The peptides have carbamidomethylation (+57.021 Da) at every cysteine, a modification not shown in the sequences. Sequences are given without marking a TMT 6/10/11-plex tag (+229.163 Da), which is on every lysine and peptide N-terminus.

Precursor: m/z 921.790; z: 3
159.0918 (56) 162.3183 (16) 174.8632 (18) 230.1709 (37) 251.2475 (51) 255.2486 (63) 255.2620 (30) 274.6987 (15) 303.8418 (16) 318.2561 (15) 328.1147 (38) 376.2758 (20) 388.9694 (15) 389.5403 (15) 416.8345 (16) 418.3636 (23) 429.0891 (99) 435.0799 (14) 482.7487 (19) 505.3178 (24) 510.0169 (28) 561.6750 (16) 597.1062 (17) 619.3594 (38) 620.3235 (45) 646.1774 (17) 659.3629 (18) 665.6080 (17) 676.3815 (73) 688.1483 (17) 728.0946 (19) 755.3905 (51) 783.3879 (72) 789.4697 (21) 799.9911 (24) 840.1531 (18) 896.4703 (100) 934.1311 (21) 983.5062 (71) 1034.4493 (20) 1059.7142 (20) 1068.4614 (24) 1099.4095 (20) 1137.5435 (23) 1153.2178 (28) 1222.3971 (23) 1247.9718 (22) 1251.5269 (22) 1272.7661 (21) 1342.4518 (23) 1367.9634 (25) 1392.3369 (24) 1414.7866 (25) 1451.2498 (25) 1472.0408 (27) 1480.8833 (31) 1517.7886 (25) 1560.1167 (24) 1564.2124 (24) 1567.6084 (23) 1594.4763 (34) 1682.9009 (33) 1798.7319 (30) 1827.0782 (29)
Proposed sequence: EGFGYLSPDDTTEFWLGNEK
How sure: probable, 90%
Modified residues: only the fixed ones | Explained intensity: 34% | Cleavages seen: 9 of 19 | From protein: Fibrinogen gamma chain (A0A3Q2FUE5) | Order taken from the database: E1-G4, P8-W15
Peaks accounted for: 159.0918 (W immonium) | 230.1709 (whole tag) | 328.1147 (int PDD) | 376.2758 (y1) | 505.3178 (y2) | 619.3594 (y3) | 620.3235 (b4) | 676.3815 (y4) | 755.3905 (a5) | 783.3879 (b5) | 789.4697 (y5) | 896.4703 (b6) | 983.5062 (b7)

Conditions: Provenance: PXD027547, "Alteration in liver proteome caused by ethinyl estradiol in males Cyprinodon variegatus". Species sampled: Cyprinodon variegatus. Conditions of this sample: run type: fraction series; material: liver; sex: male; TMT mix: 5 ethinyl estradiol 100 ng/L pools and 5 solvent control (DMSO) pools; time: 7 days exposure. Digestion protease: trypsin. The spectra were recorded on LTQ Orbitrap Elite.